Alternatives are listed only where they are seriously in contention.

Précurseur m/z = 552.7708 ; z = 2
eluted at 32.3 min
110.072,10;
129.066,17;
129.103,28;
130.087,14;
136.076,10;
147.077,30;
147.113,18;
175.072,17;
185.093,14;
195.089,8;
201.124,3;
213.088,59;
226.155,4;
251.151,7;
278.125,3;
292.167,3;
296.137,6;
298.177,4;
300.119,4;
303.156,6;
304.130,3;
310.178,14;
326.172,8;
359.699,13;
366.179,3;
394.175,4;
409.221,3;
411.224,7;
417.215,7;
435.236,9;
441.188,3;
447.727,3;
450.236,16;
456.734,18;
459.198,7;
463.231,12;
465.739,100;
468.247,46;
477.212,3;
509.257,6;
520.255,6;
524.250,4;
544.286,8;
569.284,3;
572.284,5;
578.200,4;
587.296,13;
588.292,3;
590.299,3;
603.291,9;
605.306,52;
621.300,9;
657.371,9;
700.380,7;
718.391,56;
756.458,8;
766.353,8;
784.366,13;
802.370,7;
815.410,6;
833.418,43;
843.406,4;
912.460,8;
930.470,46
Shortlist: {"SSPDIHGTYK": "almost certain"}
Mods: none | Calculated monoisotopic mass: 1103.5247 Da | Mass error: +2.1 ppm | Bonds covered: 9 of 9 | Protein: Pigment epithelium-derived factor (SERPINF1, P36955) | Protein positions: 114-123 | Neutral mass: 1103.527 Da | Order not shown by the fragments: none
Peak assignments: 147.113 (y1+), 310.178 (y2+), 411.224 (y3+), 468.247 (y4+), 605.306 (y5+), 303.156 (y5++), 718.391 (y6+), 359.699 (y6++), 833.418 (y7+), 417.215 (y7++), 930.470 (y8+), 465.739 (y8++), 509.257 (y9++), 175.072 (b2+), 129.103 (y1-H2O+), 130.087 (y1-NH3+), 292.167 (y2-H2O+), 450.236 (y4-H2O+), 587.296 (y5-H2O+), 700.380 (y6-H2O+), 815.410 (y7-H2O+), 912.460 (y8-H2O+), 456.734 (y8-H2O++), 147.077 (a2+), 185.093 (int SP), 195.089 (int HG), 213.088 (int PD), 251.151 (int IH), 278.125 (int HGT-H2O), 296.137 (int HGT), 300.119 (int SPD), 326.172 (int PDI), 366.179 (int DIH), 409.221 (int IHGT), 459.198 (int HGTY), 463.231 (int PDIH), 520.255 (int PDIHG), 621.300 (int PDIHGT), 110.072 (imm H), 136.076 (imm Y)

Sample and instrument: The sample comes from Homo sapiens. Fragmentation by HCD.